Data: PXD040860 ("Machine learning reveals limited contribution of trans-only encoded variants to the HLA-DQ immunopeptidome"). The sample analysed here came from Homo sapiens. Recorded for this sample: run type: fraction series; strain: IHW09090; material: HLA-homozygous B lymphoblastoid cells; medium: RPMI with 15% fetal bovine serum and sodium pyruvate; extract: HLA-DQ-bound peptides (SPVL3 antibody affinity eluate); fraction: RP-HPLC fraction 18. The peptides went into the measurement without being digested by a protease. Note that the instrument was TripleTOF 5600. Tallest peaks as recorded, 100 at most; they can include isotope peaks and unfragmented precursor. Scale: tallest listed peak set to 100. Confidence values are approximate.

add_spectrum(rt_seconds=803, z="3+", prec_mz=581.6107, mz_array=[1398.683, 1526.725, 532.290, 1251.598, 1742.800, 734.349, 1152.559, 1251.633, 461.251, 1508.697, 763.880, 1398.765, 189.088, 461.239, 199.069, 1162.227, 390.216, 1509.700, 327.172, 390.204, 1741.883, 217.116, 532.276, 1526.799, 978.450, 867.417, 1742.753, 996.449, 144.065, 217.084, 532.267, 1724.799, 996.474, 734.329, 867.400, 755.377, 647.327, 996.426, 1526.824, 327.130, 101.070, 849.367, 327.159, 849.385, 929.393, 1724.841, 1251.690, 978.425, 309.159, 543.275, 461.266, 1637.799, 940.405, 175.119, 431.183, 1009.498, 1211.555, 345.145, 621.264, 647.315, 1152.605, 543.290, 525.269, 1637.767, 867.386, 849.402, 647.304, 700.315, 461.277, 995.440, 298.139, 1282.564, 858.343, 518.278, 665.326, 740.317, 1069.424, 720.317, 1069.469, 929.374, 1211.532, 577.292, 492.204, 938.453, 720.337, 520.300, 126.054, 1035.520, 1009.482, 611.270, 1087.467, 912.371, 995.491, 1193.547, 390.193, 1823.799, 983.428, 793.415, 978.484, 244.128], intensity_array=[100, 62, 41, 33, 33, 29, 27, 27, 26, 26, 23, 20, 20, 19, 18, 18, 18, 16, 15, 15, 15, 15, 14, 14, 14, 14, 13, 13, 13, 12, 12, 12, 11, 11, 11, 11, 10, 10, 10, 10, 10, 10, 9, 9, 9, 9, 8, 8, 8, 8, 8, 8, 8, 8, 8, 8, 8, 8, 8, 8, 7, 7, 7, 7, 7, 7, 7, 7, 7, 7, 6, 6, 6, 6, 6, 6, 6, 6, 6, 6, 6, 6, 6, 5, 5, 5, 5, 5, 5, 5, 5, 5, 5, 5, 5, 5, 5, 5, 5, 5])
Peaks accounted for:
- 175.119: y1 +R
- 390.204: y3 +SQ
- 461.251: y4 +A
- 532.290: y5 +A
- 647.315: y6 +D
- 734.349: y7 +S
- 849.367: y8 +D
- 996.449: y9 +F
- 1152.559: y10 +R
- 1251.598: y11 +V
- 1398.683: y12 +F
- 1526.725: y13 +Q
- 763.880: y13²⁺
- 217.084: b2 +DT
- 345.145: b3 +Q
- 492.204: b4 +F
- 1009.482: b8
- 1211.532: b10 +SD
- 1282.564: b11 +A
- 978.425: y9-H2O
- 1508.697: y13-H2O
- 755.377: y13-NH3²⁺
- 199.069: b2-H2O
- 327.130: b3-H2O
- 1193.547: b10-H2O
- 189.088: a2
- 518.278: internal VRFD
- 101.070: immonium Q
- 1509.700: y13-H2O iso1
Peptide candidates:
1. DTQFVRFDSDAASQR - 99%
PTMs: none; Molecular formula: C73H111N23O27; Calculated monoisotopic mass: 1741.8020 Da; Bond coverage: 12 of 14; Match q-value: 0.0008; Protein's organism: Homo sapiens; Measured neutral mass: 1741.810 Da; Order not fixed by the main ion series: D1-T2, S13-Q14